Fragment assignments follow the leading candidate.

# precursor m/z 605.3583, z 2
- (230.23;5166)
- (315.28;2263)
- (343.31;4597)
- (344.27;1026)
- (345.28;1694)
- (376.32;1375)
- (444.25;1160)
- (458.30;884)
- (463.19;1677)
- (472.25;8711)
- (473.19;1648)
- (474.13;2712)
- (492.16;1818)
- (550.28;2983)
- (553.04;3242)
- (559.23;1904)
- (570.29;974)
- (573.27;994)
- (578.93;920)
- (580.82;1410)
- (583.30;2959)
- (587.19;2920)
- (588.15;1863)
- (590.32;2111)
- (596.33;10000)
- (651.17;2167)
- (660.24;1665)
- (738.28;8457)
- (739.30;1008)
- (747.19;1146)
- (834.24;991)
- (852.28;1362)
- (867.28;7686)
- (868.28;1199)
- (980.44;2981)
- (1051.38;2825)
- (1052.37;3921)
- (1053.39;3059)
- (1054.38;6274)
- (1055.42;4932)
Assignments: a1 315.28; b1 343.31; y1 376.32; a2 444.25; y2 463.19; b2 472.25; b2 13C 473.19; y3 550.28; b3 559.23; precursor-H2O^2 596.33; y4 651.17; b4 660.24; y5 738.28; y5 13C 739.30; b5 747.19; b6 834.24; y6 867.28; y6 13C 868.28
Possible sequences:
  (+229.16)-LESTSSK(+229.16) (99%)
Modifications: a TMT 6/10/11-plex tag on the N-terminus and a TMT 6/10/11-plex tag on K7
Mass error: +0.2 ppm
Explained intensity: 52%
Bonds covered: 6 of 6
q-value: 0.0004
Species: Mus musculus
Neutral mass: 1208.702 Da

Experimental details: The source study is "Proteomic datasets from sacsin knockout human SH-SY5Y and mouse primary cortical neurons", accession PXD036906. The sample was sourced from Mus musculus. The proteins underwent trypsin digestion. Precursors were fragmented using CID. Fragment tolerance: 0.5 m/z.